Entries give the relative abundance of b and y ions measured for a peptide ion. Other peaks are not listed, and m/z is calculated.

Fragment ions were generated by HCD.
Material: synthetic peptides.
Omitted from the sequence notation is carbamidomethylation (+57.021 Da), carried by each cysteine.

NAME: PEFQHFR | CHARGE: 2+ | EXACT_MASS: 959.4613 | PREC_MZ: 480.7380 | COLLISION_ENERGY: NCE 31
Ion m/z | RA | label
--- | --- | ---
175.119 | 19 | y1
227.103 | 42 | b2
322.187 | 15 | y2
367.690 | 9 | y5^2
374.171 | 7 | b3
432.212 | 9 | y6^2
459.246 | 25 | y3
502.230 | 4 | b4
587.305 | 27 | y4
639.289 | 3 | b5
734.373 | 100 | y5
786.357 | 1 | b6
863.416 | 65 | y6

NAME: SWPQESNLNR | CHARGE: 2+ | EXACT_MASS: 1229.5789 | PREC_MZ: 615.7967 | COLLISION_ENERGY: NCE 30
Ion m/z | RA | label
--- | --- | ---
175.119 | 2 | y1
274.119 | 13 | b2
289.162 | 2 | y2
402.246 | 1 | y3
430.715 | 2 | y7^2
479.241 | 100 | y8^2
516.289 | 2 | y4
603.321 | 9 | y5
732.363 | 21 | y6
860.422 | 12 | y7
957.475 | 50 | y8

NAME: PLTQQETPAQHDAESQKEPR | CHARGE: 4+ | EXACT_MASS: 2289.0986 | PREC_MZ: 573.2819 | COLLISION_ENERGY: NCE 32
Ion m/z | RA | label
--- | --- | ---
175.119 | 3 | y1
211.144 | 21 | b2
265.158 | 2 | y4^2
272.172 | 47 | y2
312.192 | 10 | b3
372.704 | 7 | y6^2
399.527 | 5 | y10^3
401.214 | 10 | y3
440.250 | 11 | b4
465.892 | 2 | y12^3
472.743 | 4 | y8^2
498.243 | 36 | y13^3
529.309 | 13 | y4
530.257 | 9 | y9^2
531.925 | 10 | y14^3
568.309 | 14 | b5
598.786 | 32 | y10^2
617.626 | 2 | y16^3
657.368 | 3 | y5
660.312 | 2 | y17^3
662.816 | 10 | y11^2
673.652 | 4 | b18^3
673.820 | 2 | b12^2
693.995 | 5 | y18^3
697.352 | 18 | b6
698.334 | 21 | y12^2
744.400 | 7 | y6
746.861 | 100 | y13^2
773.860 | 4 | b14^2
797.384 | 18 | y14^2
798.399 | 14 | b7
817.376 | 2 | b15^2
861.906 | 14 | y15^2
873.442 | 3 | y7
925.935 | 13 | y16^2
944.480 | 7 | y8
966.489 | 2 | b9
1059.506 | 7 | y9
1196.565 | 4 | y10

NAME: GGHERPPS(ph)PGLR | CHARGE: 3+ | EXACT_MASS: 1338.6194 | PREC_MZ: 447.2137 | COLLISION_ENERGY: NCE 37
Ion m/z | RA | label
--- | --- | ---
115.050 | 5 | b2
175.119 | 49 | y1
221.642 | 7 | y4^2
252.109 | 21 | b3
269.130 | 35 | b5^2
288.203 | 4 | y2
317.656 | 16 | b6^2
345.224 | 15 | y3
366.183 | 4 | b7^2
381.152 | 4 | b4
402.194 | 6 | y7^2
442.277 | 100 | y4
480.245 | 4 | y8^2
537.253 | 9 | b5